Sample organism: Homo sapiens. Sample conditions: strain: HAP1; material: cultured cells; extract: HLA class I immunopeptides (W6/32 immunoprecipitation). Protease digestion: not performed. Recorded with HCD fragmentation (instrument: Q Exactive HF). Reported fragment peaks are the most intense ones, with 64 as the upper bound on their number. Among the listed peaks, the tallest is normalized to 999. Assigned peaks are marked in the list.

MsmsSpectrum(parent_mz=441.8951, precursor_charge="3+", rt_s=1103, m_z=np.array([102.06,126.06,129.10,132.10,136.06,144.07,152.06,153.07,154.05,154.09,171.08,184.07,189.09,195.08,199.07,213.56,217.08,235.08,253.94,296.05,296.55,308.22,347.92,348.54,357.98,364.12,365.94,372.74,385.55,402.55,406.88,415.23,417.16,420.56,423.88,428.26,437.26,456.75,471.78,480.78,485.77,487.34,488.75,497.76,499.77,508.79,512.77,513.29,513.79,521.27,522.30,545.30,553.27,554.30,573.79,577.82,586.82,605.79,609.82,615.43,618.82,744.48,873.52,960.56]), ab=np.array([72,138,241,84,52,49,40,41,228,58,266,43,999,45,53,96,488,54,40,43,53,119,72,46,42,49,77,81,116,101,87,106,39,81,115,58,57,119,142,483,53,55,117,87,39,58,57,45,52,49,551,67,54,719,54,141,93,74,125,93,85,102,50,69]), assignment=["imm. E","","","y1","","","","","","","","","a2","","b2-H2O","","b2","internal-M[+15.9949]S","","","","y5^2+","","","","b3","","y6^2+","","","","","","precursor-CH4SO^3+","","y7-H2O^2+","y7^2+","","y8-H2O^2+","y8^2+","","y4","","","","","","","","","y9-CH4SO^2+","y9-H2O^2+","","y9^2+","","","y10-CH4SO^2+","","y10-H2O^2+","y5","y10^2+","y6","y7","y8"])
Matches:
* SEM[+15.9949]SEEKRAKL (confident, 99%)
PTMs: oxidation on M3
Formula: C53H94N16O21S
Theoretical neutral mass: 1322.6500 Da
Precursor error: +10.1 ppm
Explained intensity: 60%
Bonds covered: 8 of 10
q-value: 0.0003
From protein: U2 snRNP-associated SURP motif-containing protein (U2SURP, O15042)
Species: Homo sapiens
Neutral mass: 1322.663 Da
Residues the ladder does not order: R8-K10